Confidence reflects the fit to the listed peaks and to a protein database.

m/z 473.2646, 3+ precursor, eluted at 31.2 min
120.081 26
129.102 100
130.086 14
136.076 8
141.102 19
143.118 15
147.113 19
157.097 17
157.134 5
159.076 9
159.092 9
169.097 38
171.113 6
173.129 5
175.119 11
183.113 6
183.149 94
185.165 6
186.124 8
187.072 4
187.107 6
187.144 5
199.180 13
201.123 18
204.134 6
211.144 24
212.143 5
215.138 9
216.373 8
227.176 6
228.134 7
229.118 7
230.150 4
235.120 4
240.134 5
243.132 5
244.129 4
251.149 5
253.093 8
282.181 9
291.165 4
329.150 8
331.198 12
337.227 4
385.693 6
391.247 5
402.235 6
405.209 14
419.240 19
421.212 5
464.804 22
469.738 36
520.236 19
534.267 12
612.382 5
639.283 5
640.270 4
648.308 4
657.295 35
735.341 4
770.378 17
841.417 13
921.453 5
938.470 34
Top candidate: GVIPIPAIHDNSGK
Confidence: 99%
PTMs: none
Error: -0.4 ppm
Explained intensity: 69%
Bond coverage: 10 of 13
From protein: Pyruvate carboxylase (AA0117_g6085, A0A177DP67)
Precursor neutral mass: 1416.772 Da
Order not fixed by the main ion series: G1-V2, I3-I5
Peaks accounted for:
129.10	a2
130.09	y1-NH3
141.10	internal PA-CO
147.11	y1
157.10	b2
169.10	internal PA
183.15	internal IP-CO
186.12	y2-H2O
187.11	y2-NH3
204.13	y2
211.14	internal IP
251.15	internal IH
253.09	internal HD
282.18	internal IPA
291.17	y3
329.15	y6^2
385.69	y7^2
405.21	y4
419.24	internal PAIH
421.21	y8^2
469.74	y9^2
520.24	y5
534.27	internal PAIHD
639.28	y6-H2O
640.27	y6-NH3
648.31	internal PAIHDN
657.30	y6
770.38	y7
841.42	y8
938.47	y9

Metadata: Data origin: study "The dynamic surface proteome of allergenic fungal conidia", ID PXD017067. Experimental condition: organism: Alternaria alternata; material: resting conidia. Proteins were digested with trypsin. Tandem mass spectra were obtained on Q Exactive.